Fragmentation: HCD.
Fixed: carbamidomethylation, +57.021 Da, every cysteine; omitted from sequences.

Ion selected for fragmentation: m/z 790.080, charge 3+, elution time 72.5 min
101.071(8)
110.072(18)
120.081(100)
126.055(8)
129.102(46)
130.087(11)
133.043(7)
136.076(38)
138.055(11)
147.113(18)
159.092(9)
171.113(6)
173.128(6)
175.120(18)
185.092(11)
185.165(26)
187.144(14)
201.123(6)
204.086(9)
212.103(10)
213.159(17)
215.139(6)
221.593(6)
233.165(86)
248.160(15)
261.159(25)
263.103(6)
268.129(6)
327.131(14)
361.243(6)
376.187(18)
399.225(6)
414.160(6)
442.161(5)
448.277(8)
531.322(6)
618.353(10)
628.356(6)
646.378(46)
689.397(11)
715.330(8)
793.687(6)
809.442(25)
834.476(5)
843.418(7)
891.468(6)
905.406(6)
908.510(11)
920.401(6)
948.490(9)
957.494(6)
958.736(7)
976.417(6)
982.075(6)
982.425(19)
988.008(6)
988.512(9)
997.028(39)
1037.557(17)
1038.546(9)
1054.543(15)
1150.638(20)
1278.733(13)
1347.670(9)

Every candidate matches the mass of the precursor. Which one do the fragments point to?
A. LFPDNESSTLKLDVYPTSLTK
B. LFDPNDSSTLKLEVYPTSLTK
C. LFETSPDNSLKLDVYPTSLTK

(B)
Matching b and y ions: 12 for A, 14 for B and 10 for C.

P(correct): 99%
Annotation: {"imm(F)": 120.081, "y1-H2O": 129.102, "y1-NH3": 130.087, "imm(Y)": 136.076, "y1": 147.113, "internal-SL-CO": 173.128, "internal-TL-CO": 187.144, "internal-SL": 201.123, "internal-PN": 212.103, "internal-TL": 215.139, "a2": 233.165, "y2": 248.160, "b2": 261.159, "internal-FD": 263.103, "internal-DPN": 327.131, "y3": 361.243, "b3": 376.187, "internal-PTSL": 399.225, "internal-PNDS": 414.160, "internal-DPND": 442.161, "y4": 448.277, "y6": 646.378, "y7": 809.442, "y8": 908.510, "y18-NH3 2+": 988.512, "y18 2+": 997.028, "y9": 1037.557, "y19 2+": 1054.543, "y10": 1150.638, "y11": 1278.733}